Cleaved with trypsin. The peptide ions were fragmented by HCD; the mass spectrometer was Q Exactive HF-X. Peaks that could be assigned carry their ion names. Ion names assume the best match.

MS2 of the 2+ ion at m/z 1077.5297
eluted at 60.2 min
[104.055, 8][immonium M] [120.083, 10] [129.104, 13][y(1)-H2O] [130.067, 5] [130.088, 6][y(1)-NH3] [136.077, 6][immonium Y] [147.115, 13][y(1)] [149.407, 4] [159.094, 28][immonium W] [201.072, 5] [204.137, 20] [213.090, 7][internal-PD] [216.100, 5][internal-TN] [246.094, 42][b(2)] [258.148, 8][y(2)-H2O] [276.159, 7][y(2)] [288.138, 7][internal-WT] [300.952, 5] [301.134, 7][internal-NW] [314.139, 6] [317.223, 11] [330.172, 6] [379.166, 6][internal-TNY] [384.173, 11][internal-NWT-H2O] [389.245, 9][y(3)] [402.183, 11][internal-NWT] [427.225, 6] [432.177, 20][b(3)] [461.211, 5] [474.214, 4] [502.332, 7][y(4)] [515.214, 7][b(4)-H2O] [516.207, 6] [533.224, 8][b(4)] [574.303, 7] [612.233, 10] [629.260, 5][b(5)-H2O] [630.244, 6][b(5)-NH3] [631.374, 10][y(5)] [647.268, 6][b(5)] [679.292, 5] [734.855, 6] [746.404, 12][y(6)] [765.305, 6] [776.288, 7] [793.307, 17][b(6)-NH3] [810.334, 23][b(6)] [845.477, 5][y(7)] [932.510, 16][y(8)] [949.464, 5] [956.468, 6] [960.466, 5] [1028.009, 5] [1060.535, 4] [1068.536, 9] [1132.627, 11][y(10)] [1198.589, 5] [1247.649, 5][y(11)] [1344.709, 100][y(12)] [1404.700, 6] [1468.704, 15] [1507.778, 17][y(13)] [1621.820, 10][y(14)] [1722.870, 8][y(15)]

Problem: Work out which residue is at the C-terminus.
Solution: Lysine, K.

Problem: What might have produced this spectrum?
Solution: MNWTNYPDSLSVDELLEK
Assignment confidence: fairly confident